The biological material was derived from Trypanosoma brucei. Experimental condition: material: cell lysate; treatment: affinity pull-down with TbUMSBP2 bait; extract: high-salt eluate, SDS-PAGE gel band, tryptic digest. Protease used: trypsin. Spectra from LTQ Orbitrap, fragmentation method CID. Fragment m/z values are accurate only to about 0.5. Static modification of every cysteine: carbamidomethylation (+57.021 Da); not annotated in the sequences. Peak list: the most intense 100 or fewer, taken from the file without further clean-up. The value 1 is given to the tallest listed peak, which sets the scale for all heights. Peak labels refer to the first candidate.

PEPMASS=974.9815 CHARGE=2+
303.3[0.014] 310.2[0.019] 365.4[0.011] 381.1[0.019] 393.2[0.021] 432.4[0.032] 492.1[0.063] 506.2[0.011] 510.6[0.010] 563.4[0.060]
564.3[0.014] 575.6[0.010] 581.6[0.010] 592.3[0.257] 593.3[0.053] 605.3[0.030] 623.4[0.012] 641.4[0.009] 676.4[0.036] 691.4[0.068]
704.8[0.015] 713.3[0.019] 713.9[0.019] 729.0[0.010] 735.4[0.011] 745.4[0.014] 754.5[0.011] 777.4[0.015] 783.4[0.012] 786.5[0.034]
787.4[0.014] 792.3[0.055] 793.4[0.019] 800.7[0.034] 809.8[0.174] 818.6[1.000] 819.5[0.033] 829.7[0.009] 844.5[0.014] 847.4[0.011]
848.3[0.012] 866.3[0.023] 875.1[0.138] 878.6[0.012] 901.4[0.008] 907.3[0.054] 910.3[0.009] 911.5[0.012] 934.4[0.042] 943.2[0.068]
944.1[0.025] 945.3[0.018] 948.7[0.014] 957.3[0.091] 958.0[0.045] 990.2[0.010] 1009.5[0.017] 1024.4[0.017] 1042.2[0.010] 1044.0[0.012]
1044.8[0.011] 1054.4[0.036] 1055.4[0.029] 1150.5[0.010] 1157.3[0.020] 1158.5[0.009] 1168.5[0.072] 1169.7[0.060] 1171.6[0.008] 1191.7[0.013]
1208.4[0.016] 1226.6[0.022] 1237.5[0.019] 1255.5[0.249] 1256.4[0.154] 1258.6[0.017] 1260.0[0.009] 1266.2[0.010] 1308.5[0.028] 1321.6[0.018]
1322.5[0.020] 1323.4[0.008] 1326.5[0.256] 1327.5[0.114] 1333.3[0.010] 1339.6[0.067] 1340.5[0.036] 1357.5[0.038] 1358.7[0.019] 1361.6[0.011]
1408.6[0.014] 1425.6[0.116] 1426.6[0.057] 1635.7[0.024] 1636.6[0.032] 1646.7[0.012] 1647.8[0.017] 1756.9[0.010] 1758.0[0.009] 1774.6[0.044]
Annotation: y3 = 432.4 | y4 = 592.3 | y5 = 691.4 | y6 = 792.3 | y7 = 907.3 | y8 = 1054.4 | y9 = 1168.5 | y10 = 1255.5 | y11 = 1326.5 | y12 = 1425.6 | y14 = 1635.7 | y14^2 = 818.6 | y15^2 = 875.1 | y11-H2O = 1308.5 | b4-H2O = 393.2 | b6-H2O = 605.3 | b7-H2O = 676.4 | b13-H2O = 1339.6 | y14-H2O^2 or y14-NH3^2 = 809.8 | y4 isotope = 593.3 | y6 isotope = 793.4 | y8 isotope = 1055.4 | y10 isotope = 1256.4 | y11 isotope = 1327.5 | y12 isotope = 1426.6
First choice: LSIPIVASNM[+15.9949]DTVCEQR (near certain, 99%)
Modified residues: oxidation on M10
Calculated monoisotopic mass: 1947.9394 Da
Error: +4.6 ppm
Bonds covered: 12 of 16
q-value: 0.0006
Observed mass: 1947.948 Da
Order taken from the database: L1-S2, P4-I5, E15-R17